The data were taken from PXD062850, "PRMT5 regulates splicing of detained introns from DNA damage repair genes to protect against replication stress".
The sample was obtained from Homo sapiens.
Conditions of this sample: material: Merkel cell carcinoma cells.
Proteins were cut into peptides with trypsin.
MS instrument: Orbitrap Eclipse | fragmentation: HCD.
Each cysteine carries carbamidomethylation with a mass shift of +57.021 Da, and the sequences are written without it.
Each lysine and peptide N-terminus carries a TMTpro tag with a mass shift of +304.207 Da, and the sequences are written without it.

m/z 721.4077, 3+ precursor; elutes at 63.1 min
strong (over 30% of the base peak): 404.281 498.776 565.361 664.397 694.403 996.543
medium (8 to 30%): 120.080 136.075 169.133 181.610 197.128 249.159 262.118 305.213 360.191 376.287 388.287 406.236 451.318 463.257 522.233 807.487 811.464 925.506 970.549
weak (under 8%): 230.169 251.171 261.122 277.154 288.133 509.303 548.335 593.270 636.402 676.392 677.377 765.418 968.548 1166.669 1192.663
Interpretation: VPYFNAPVYLENK (confidence 99%)
Mods: only the fixed ones; Elemental formula: C91[13C]14H158N18[15N]4O26; Theoretical neutral mass: 2161.2069 Da; Precursor error: -2.6 ppm; Intensity explained: 85%; Backbone bonds with an ion: 10 of 12; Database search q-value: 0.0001; Source protein: H/ACA ribonucleoprotein complex subunit 1 (GAR1, Q9NY12); Protein's organism: Homo sapiens; Neutral mass: 2161.201 Da
Fragment assignments: 120.080: immonium F, 136.075: immonium Y, 169.133: internal PV-CO, 197.128: internal PV, 249.159: internal YL-CO, 261.122: internal PY, 262.118: internal FN, 277.154: internal YL, 305.213: tag ion, 360.191: internal PVY, 376.287: a1, 404.281: b1, 451.318: y1, 522.233: internal PYFN, 548.335: y2-NH3, 565.361: y2, 593.270: internal PYFNA, 636.402: a3, 664.397: b3, 676.392: y3-H2O, 677.377: y3-NH3, 694.403: y3, 807.487: y4, 811.464: b4, 925.506: b5, 968.548: a6, 970.549: y5, 996.543: b6, 1166.669: y7, 1192.663: b8